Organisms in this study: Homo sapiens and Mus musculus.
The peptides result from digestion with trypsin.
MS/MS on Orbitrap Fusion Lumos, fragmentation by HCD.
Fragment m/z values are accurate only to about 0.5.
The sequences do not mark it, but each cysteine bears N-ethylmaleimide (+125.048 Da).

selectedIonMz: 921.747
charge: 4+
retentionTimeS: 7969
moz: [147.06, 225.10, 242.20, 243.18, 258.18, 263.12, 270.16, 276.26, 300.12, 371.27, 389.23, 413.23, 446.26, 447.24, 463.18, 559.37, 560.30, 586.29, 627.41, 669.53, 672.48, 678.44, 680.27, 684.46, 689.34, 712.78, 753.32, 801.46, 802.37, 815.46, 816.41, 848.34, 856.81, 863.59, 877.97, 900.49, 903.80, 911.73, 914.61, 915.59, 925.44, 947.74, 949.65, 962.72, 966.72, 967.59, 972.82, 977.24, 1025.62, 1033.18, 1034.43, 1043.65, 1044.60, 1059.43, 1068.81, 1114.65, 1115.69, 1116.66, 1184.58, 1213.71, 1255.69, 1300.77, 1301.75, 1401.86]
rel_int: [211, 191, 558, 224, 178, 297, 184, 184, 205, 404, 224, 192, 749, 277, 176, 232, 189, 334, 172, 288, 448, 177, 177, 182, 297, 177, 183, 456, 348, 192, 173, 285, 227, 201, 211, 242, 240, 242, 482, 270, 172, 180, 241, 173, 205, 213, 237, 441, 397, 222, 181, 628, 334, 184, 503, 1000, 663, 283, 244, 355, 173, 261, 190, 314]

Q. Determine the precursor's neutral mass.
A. The calculation (m/z − 1.00728) × 4 returns 3682.959 Da.

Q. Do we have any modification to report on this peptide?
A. Nope.

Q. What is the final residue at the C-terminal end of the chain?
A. K = lysine.

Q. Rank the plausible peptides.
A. LQESQPGNAVIDKETIDLLAFTSVAELELLGLEK (0.99)

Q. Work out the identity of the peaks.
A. 147.06 -> y1; 276.26 -> y2; 389.23 -> y3; 446.26 -> y4; 559.37 -> y5; 672.48 -> y6; 801.46 -> y7; 914.61 -> y8; 1043.65 -> y9; 1114.65 -> y10; 1213.71 -> y11; 1300.77 -> y12; 1401.86 -> y13; 242.20 -> b2; 371.27 -> b3; 586.29 -> b5; 925.44 -> b9; 1033.18 -> b19++; 1068.81 -> b20++; 258.18 -> y2-H2O; 1025.62 -> y9-H2O; 967.59 -> b18-H2O++; 447.24 -> y4 isotope; 915.59 -> y8 isotope; 1044.60 -> y9 isotope; 1115.69 -> y10 isotope; 1301.75 -> y12 isotope

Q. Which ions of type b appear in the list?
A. b2, b3, b5, b9, b19 and b20.

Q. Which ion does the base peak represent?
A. The m/z 1114.65 peak is y10, meaning the last 10 residues (AELELLGLEK), charge 1+.